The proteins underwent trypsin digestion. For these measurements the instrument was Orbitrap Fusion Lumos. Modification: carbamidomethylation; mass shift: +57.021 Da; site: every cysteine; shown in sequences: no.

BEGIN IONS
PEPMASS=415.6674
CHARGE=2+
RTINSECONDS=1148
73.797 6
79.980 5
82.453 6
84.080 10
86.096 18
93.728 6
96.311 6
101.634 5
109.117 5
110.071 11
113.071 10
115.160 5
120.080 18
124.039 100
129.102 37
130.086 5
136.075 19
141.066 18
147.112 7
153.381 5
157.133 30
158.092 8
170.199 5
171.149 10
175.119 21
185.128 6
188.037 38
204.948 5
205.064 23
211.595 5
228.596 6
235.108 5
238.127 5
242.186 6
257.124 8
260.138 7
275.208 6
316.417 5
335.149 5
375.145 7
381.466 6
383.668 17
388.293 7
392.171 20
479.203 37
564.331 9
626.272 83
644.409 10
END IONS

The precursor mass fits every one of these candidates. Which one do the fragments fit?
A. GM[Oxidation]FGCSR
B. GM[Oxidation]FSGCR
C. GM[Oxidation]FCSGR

B, namely GM[Oxidation]FSGCR.

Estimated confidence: firm, 99%
Fragment matches:
ion	m/z
immonium F	120.080
b2-CH4SO	141.066
y1-NH3	158.092
y1	175.119
b2	205.064
y2	335.149
y3-NH3	375.145
precursor-CH4SO++	383.668
y3	392.171
y4	479.203
y5	626.272